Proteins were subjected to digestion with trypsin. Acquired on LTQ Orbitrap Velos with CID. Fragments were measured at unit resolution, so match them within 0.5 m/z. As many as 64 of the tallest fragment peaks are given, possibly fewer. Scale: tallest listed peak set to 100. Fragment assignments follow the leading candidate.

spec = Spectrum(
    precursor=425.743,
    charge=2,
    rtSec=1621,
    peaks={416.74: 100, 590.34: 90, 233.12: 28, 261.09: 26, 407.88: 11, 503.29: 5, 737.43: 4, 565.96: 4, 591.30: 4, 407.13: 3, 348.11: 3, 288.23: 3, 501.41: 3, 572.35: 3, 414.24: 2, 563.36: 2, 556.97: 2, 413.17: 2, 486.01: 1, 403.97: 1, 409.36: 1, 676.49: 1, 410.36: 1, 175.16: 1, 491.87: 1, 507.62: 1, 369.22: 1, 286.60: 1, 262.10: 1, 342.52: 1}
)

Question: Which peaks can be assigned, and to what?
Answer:
| m/z | ion |
|---|---|
| 175.16 | y1 |
| 233.12 | a2 |
| 261.09 | b2 |
| 288.23 | y2 |
| 348.11 | b3 |
| 416.74 | prec-H2O^2 |
| 503.29 | y4 |
| 572.35 | y5-H2O |
| 590.34 | y5 |
| 591.30 | y5 13C |
| 737.43 | y6 |

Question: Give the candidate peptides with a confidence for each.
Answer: LFSSQIR
Reliability: 99%

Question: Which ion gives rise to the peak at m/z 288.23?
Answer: The signal at m/z 288.23 corresponds to y2, namely the last 2 residues (IR), charge 1+.